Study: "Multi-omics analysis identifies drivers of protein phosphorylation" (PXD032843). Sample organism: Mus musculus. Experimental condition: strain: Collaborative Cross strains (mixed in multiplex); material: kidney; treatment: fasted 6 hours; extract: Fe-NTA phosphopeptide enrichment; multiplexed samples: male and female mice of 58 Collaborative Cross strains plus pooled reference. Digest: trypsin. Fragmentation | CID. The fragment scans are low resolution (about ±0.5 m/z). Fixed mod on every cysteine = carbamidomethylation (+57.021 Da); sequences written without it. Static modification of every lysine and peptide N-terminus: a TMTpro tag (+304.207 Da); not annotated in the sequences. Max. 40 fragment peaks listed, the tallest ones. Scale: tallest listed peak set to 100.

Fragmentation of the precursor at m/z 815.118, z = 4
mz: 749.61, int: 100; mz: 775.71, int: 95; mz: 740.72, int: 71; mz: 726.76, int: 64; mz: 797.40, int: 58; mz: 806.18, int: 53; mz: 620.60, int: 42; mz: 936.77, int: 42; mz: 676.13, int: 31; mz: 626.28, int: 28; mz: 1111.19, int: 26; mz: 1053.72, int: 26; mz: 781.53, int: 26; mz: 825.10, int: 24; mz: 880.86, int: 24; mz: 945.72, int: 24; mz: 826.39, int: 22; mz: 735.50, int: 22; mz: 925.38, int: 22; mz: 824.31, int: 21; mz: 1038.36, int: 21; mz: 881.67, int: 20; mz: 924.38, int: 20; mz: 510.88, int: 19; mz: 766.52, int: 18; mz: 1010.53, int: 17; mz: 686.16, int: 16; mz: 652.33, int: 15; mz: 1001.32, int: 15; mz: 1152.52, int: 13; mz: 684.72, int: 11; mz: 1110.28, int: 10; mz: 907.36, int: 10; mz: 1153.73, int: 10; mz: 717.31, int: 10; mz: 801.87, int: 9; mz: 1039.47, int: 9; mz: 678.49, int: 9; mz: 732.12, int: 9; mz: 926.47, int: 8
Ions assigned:
ion	m/z
y8	924.38
y13^2+	775.71
y14^2+ +P	824.31
y15^2+ +L	880.86
y16^2+ +E	945.72
y18^2+ +SE	1053.72
y19^3+ +N	740.72
b3 +M(+15.99)EA	652.33
b6 +EGS	925.38
b7 +L	1038.36
b8 +N	1152.52
y12-98^2+	678.49
y13-98^2+	726.76
y8-98 or y22^3+	826.39
b6-18 or y8-17	907.36
b6 M+1	926.47
b7 M+1	1039.47
First choice: M(+15.99)EAEGSLNSEELPPHPQS(+79.97)PPPPPS(+79.97)PR, 0.90
Chemical formula: C128[13C]7H212N34[15N]2O51P2S
Calculated monoisotopic mass: 3256.4474 Da
Cleavages seen: 9 of 25
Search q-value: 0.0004
Species: Mus musculus
Precursor neutral mass: 3256.443 Da